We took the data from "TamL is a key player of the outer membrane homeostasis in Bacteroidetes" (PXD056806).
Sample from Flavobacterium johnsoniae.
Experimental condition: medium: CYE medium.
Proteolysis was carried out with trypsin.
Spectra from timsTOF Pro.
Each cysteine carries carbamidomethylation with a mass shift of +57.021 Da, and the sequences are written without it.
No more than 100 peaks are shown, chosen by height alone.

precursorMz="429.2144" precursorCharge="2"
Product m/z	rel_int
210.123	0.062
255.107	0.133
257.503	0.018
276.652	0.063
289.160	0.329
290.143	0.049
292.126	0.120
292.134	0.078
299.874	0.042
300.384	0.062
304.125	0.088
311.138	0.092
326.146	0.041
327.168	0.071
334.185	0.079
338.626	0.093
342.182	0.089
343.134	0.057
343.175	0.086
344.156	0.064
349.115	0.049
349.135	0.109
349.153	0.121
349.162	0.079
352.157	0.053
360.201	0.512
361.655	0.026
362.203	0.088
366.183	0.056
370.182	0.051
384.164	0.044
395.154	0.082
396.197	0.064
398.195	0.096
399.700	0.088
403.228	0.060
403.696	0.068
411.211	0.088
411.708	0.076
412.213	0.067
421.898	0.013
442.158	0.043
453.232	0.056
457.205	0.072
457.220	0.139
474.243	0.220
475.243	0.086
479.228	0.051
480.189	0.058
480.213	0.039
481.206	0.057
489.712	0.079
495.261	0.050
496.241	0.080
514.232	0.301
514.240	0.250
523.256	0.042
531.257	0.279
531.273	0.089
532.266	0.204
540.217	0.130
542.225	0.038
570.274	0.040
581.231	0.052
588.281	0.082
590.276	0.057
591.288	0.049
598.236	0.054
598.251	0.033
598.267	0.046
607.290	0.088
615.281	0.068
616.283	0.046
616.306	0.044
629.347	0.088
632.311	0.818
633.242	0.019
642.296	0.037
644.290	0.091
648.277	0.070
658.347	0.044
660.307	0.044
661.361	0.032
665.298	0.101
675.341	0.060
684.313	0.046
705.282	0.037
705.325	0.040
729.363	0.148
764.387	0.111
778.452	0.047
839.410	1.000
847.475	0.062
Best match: QPTGNAGGR
Match confidence: high
Formula: C33H56N14O13; Theoretical neutral mass: 856.4151 Da; Precursor mass error: -1.0 ppm; Intensity explained: 35%; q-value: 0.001; Measured neutral mass: 856.414 Da; Residues whose order the peaks leave open: G7-R9
Annotated peaks: 289.160 y3, 360.201 y4, 474.243 y5, 531.257 y6, 632.311 y7, 729.363 y8, 327.168 b3, 343.175 y4-NH3, 457.220 y5-NH3, 514.240 y6-NH3, 615.281 y7-NH3, 366.183 b4-H2O, 480.213 b5-H2O, 481.206 b5-NH3, 665.298 b8-H2O, 344.156 internal-TGNA, 475.243 y5+i, 616.283 y7-NH3+i